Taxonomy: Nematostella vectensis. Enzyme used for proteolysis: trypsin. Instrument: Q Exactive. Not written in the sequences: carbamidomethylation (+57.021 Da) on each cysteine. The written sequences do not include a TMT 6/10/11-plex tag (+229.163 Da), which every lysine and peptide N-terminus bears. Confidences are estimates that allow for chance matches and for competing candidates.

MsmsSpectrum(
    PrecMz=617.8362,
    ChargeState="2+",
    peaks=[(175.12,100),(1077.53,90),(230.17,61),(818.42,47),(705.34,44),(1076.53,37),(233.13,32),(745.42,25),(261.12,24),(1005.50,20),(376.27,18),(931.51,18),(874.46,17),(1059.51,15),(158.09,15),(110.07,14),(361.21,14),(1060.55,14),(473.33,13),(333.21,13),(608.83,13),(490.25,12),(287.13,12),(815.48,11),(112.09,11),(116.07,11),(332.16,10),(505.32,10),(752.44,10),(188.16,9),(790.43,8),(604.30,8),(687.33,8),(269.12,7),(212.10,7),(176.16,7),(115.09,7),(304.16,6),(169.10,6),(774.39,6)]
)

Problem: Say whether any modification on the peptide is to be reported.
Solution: None.

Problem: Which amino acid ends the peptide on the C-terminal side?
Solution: Arginine [R].

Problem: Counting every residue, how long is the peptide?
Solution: The peptide has 9 residues.

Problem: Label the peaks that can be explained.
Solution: 175.12 (y1) | 304.16 (y2) | 745.42 (y7) | 874.46 (y8) | 361.21 (b1) | 490.25 (b2) | 604.30 (b4) | 705.34 (b5) | 818.42 (b6) | 931.51 (b7) | 1060.55 (b8) | 158.09 (y1-NH3) | 287.13 (y2-NH3) | 687.33 (b5-H2O) | 333.21 (a1) | 790.43 (a6) | 608.83 (p-H2O^2+) | 112.09 (imm(R-NH3)) | 230.17 (cleaved tag)

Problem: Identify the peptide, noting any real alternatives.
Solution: MEGGTLIER - secure

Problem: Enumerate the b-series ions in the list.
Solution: b1, b2, b4, b5, b6, b7 and b8.

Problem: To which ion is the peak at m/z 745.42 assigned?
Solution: That's y7 at m/z 745.42, in other words the last 7 residues (GGTLIER), charge 1+.

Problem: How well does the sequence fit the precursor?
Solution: The m/z calculates to 617.8368, so the error is -0.9 ppm.

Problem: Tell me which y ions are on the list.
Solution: y1, y2, y7 and y8.